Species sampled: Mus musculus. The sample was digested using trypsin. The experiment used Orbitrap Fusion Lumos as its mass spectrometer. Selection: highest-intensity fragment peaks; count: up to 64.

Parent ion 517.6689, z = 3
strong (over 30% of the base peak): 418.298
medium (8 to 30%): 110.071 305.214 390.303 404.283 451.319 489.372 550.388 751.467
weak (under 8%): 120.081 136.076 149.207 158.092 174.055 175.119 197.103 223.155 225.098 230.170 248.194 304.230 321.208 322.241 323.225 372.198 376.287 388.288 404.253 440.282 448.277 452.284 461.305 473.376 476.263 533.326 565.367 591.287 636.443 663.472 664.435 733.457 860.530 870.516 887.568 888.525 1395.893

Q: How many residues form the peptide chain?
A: Length: 8 residues.

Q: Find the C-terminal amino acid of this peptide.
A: Lysine, written K.

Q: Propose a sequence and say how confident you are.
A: {"(+304.21)-LFVSHIVK(+304.21)": "99%"}

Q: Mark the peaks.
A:
  451.319 y1 +K(+304.21)
  550.388 y2 +V
  663.472 y3 +I
  887.568 y5 +SH
  418.298 b1 +(+304.21)-L
  565.367 b2 +F
  664.435 b3 +V
  751.467 b4 +S
  888.525 b5 +H
  733.457 b4-H2O
  870.516 b5-H2O
  390.303 a1
  636.443 a3
  860.530 a5
  197.103 internal SH-CO
  225.098 internal SH
  110.071 imm H
  120.081 imm F
  305.214 whole tag

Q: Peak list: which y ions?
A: y1, y2, y3 and y5.

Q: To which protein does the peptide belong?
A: Cytochrome P450 2J5 (Cyp2j5, O54749), residues 256 to 263.

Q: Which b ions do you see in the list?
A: b1, b2, b3, b4 and b5.